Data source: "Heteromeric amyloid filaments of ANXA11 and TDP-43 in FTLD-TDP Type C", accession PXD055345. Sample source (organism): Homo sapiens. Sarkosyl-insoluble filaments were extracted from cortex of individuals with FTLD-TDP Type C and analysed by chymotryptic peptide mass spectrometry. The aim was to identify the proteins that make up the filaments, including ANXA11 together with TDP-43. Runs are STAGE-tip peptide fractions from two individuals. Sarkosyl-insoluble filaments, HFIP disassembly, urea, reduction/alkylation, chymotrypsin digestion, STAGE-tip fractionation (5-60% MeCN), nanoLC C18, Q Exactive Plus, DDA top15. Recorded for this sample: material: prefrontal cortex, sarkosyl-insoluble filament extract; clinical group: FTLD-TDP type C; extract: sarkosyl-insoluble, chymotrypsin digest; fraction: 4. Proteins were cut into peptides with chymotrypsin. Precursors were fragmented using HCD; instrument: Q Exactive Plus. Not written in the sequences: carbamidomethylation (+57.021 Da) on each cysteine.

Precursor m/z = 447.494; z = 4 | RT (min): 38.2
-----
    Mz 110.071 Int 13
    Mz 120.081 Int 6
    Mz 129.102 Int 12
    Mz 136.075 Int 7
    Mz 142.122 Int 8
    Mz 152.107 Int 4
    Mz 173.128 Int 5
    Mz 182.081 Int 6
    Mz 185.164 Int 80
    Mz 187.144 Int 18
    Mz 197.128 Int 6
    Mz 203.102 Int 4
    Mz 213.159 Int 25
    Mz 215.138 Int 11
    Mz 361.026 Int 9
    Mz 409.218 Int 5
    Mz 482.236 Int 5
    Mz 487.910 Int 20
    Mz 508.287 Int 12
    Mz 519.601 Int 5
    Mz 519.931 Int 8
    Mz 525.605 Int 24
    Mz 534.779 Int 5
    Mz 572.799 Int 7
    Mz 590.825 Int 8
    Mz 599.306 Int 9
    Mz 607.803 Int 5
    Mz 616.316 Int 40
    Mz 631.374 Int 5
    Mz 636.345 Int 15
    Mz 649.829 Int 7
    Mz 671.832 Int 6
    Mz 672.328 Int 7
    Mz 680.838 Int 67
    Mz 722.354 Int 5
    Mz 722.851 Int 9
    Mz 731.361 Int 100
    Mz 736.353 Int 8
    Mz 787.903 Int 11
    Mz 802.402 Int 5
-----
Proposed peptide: IVLTESGRSAHQVARY (0.99)
PTMs: none
Theoretical neutral mass: 1785.9486 Da
Bond coverage: 9 of 15
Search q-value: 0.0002
Neutral mass: 1785.947 Da
Peak labels:
-----
    Mz 110.071 Int 13 H immonium
    Mz 120.081 Int 6 ?
    Mz 129.102 Int 12 ?
    Mz 136.075 Int 7 Y immonium
    Mz 142.122 Int 8 ?
    Mz 152.107 Int 4 ?
    Mz 173.128 Int 5 ?
    Mz 182.081 Int 6 y1
    Mz 185.164 Int 80 a2
    Mz 187.144 Int 18 internal LT-CO
    Mz 197.128 Int 6 internal LT-H2O
    Mz 203.102 Int 4 ?
    Mz 213.159 Int 25 b2
    Mz 215.138 Int 11 internal LT
    Mz 361.026 Int 9 ?
    Mz 409.218 Int 5 y3
    Mz 482.236 Int 5 ?
    Mz 487.910 Int 20 y13(3+)
    Mz 508.287 Int 12 y4
    Mz 519.601 Int 5 ?
    Mz 519.931 Int 8 ?
    Mz 525.605 Int 24 y14(3+)
    Mz 534.779 Int 5 ?
    Mz 572.799 Int 7 y10(2+)
    Mz 590.825 Int 8 ?
    Mz 599.306 Int 9 ?
    Mz 607.803 Int 5 y11-NH3(2+)
    Mz 616.316 Int 40 y11(2+)
    Mz 631.374 Int 5 ?
    Mz 636.345 Int 15 y5
    Mz 649.829 Int 7 ?
    Mz 671.832 Int 6 y12-H2O(2+)
    Mz 672.328 Int 7 y12-NH3(2+)
    Mz 680.838 Int 67 y12(2+)
    Mz 722.354 Int 5 y13-H2O(2+)
    Mz 722.851 Int 9 y13-NH3(2+)
    Mz 731.361 Int 100 y13(2+)
    Mz 736.353 Int 8 ?
    Mz 787.903 Int 11 y14(2+)
    Mz 802.402 Int 5 ?
-----